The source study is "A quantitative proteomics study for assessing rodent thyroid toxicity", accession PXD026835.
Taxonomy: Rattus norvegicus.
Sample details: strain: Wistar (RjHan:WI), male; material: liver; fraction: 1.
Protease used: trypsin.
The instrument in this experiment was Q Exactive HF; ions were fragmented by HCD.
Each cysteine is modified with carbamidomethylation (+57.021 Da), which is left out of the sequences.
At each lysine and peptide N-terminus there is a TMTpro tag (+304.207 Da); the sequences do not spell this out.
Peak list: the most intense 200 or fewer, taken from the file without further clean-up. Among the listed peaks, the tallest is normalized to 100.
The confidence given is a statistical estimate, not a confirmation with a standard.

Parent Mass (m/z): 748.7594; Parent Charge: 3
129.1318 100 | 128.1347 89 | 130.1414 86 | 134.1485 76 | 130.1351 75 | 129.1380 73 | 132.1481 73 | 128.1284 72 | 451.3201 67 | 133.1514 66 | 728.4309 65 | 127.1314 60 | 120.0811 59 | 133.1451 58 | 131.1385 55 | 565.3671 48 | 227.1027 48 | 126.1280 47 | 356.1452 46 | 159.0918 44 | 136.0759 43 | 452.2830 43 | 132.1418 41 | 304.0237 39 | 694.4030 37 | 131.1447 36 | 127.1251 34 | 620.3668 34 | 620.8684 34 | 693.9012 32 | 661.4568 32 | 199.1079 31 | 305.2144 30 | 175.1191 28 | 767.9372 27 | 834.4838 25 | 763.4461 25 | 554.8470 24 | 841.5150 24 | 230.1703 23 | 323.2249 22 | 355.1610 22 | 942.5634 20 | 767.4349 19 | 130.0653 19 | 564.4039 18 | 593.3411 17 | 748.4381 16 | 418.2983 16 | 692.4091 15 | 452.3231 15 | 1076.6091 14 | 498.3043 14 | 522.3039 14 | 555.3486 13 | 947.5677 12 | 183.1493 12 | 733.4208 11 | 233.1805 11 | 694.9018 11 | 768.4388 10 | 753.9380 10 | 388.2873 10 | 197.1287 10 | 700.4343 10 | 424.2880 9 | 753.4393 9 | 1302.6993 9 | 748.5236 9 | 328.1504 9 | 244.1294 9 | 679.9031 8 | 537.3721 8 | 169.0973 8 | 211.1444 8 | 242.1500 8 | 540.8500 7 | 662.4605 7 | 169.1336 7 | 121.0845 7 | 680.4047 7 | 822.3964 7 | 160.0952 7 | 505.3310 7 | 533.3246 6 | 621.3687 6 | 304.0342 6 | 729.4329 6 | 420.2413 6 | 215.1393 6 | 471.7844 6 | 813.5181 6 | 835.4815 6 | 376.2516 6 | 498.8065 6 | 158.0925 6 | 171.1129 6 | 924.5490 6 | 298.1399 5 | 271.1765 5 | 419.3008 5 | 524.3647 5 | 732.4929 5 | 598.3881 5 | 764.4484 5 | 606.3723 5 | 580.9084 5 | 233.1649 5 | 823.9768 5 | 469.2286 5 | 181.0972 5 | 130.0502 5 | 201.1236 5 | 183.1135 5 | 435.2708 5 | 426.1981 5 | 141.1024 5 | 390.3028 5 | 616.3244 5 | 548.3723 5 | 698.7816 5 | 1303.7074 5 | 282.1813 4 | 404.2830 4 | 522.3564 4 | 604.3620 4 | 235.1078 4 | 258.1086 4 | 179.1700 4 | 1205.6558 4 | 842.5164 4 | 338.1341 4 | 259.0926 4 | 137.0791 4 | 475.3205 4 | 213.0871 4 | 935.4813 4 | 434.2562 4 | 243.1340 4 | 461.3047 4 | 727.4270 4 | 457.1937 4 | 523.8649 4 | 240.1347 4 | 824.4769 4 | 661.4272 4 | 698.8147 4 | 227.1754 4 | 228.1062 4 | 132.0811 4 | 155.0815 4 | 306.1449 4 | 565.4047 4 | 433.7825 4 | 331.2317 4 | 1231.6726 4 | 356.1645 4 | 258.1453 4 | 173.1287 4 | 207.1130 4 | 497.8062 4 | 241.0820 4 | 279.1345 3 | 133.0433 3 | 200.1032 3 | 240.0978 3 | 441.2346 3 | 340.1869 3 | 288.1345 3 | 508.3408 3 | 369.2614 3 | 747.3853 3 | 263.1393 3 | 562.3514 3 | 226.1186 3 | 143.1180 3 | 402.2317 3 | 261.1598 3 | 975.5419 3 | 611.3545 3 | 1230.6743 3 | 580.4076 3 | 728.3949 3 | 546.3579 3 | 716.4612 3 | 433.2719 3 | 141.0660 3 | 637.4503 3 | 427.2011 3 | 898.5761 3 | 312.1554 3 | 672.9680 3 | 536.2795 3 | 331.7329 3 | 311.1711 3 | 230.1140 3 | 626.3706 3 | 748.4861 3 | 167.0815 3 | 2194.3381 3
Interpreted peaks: 129.1318 is tag reporter; 128.1347 is tag reporter; 130.1414 is tag reporter; 134.1485 is tag reporter; 130.1351 is tag reporter; 129.1380 is tag reporter; 132.1481 is tag reporter; 128.1284 is tag reporter; 133.1514 is tag reporter; 728.4309 is b3; 127.1314 is tag reporter; 120.0811 is F immonium; 133.1451 is tag reporter; 131.1385 is tag reporter; 565.3671 is b2; 126.1280 is tag reporter; 356.1452 is internal PEE; 136.0759 is Y immonium; 452.2830 is b1; 132.1418 is tag reporter; 131.1447 is tag reporter; 127.1251 is tag reporter; 305.2144 is whole tag; 175.1191 is y1; 834.4838 is y8; 763.4461 is y7; 841.5150 is b4; 942.5634 is b5; 593.3411 is y5; 692.4091 is y6; 1076.6091 is y10; 522.3039 is y4; 947.5677 is y9; 700.4343 is a3; 424.2880 is a1; 1302.6993 is y12; 328.1504 is internal TPE; 537.3721 is a2; 242.1500 is internal AAV; 121.0845 is F immonium iso1; 729.4329 is b3 iso1; 813.5181 is a4; 835.4815 is y8 iso1; 158.0925 is y1-NH3; 924.5490 is b5-H2O; 271.1765 is y2-NH3; 764.4484 is y7 iso1; 469.2286 is internal PEEL; 435.2708 is y3; 1303.7074 is y12 iso1; 1205.6558 is y11; 842.5164 is b4 iso1; 338.1341 is internal PEE-H2O; 137.0791 is Y immonium iso1; 457.1937 is internal TPEE; 240.1347 is internal VAS-H2O; 306.1449 is internal ASF; 258.1453 is internal VAS; 441.2346 is internal ITPE; 288.1345 is internal ASF-H2O
Candidate sequences: {"FIYITPEELAAVASFIR": "99%"}
Modified residues: only the fixed ones
Mass error: +1.7 ppm
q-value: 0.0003
Protein match: DDRGK domain-containing protein 1 (Ddrgk1, D3ZAS9)